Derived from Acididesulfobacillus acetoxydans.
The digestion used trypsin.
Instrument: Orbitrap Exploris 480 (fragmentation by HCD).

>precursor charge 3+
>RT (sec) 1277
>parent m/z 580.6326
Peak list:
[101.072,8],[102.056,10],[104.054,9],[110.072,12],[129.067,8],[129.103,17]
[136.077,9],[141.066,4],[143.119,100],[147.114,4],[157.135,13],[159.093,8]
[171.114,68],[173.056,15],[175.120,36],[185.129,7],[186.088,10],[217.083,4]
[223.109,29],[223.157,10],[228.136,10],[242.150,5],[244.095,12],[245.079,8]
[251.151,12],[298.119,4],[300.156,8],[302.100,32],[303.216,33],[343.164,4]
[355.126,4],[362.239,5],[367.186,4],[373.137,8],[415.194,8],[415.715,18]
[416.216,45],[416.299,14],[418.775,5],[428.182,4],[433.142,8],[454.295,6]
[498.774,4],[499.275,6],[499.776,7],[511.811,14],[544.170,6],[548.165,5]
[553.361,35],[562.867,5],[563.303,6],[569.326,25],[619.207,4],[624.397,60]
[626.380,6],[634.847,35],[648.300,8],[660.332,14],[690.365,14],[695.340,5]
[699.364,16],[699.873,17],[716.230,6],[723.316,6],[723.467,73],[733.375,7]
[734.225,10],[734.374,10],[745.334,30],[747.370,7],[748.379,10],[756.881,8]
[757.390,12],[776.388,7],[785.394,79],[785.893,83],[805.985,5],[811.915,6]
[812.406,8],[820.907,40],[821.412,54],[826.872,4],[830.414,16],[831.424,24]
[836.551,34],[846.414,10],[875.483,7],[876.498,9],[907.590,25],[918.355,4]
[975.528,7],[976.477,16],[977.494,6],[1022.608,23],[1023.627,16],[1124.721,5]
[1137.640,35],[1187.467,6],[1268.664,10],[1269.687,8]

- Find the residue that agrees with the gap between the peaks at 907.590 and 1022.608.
  The gap amounts to 115.018; the matching residue is aspartate (D) at residue mass 115.027.

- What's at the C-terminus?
  R (arginine).

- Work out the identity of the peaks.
    101.072 int(AG-CO)
  102.056 E immonium
  104.054 M immonium
  110.072 H immonium
  129.067 int(AG)
  143.119 a2
  157.135 int(AI-CO)
  171.114 b2
  173.056 int(GD)
  175.120 y1
  185.129 int(AI)
  217.083 int(DE-CO)
  223.157 int(HI-CO)
  228.136 b3
  244.095 int(AGD)
  245.079 int(DE)
  251.151 int(HI)
  300.156 int(DAI)
  302.100 int(GDE)
  303.216 y2
  343.164 b4
  362.239 y6++
  373.137 int(AGDE)
  416.299 y3
  418.775 y7++
  433.142 int(GDEM)
  454.295 y8++
  511.811 y9++
  553.361 y4
  569.326 y10++
  624.397 y5
  634.847 y11++
  690.365 y12-H2O++
  699.364 y12++
  699.873 y12++ M+1
  723.467 y6
  748.379 y13-NH3++
  756.881 y13++
  776.388 y14-H2O++
  785.394 y14++
  785.893 y14++ M+1
  811.915 y15-H2O++
  812.406 y15-NH3++
  820.907 y15++
  821.412 y15++ M+1
  836.551 y7
  907.590 y8
  1022.608 y9
  1137.640 y10

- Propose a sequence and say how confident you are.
  VAGDEMDDAIVAHIKR
Assignment confidence: very strong

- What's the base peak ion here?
  m/z 143.119 represents a2, namely the first 2 residues (VA), charge 1+, minus CO.

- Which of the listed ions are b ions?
  b2, b3 and b4.

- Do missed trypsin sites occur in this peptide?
  Cleavage was missed after K15, for a total of 1.

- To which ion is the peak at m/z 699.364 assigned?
  The peak at m/z 699.364 is assigned to y12++, which represents the last 12 residues (EMDDAIVAHIKR), charge 2+.